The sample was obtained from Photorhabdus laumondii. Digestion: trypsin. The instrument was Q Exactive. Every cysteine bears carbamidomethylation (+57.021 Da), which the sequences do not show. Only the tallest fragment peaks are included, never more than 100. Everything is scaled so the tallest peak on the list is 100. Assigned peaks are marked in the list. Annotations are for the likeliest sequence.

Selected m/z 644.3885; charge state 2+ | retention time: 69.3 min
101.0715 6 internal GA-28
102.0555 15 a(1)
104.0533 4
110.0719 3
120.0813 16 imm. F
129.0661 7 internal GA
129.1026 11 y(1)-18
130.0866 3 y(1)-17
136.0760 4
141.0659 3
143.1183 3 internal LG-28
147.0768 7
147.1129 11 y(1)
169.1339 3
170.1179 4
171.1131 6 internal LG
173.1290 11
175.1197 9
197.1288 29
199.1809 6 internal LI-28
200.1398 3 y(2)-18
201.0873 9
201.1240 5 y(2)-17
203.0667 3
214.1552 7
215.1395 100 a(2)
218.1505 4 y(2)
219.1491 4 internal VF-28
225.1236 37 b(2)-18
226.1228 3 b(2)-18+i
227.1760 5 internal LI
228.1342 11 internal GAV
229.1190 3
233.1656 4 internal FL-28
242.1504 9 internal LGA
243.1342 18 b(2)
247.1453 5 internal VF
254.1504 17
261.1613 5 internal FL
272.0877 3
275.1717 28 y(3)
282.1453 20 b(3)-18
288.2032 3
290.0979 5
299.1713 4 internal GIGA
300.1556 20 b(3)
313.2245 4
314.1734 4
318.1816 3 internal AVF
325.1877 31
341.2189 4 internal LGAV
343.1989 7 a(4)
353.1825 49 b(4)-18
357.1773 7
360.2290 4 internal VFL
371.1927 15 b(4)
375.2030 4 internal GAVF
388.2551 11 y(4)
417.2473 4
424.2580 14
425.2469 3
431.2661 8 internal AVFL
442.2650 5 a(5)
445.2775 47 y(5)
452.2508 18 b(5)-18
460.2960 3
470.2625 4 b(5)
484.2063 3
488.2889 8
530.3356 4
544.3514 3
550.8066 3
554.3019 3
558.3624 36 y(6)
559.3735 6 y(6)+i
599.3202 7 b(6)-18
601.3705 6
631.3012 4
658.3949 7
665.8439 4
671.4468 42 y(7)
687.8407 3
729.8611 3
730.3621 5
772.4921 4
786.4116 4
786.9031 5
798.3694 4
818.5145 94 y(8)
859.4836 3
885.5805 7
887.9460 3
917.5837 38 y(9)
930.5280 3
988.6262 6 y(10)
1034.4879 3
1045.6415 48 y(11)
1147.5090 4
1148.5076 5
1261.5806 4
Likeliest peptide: ELGAVFLIGIGAK - 0.99
PTMs: none; Molecular formula: C61H102N14O16; Precursor mass error: +2.0 ppm; Bonds covered: 11 of 12; Stretches of unproven order: E1-L2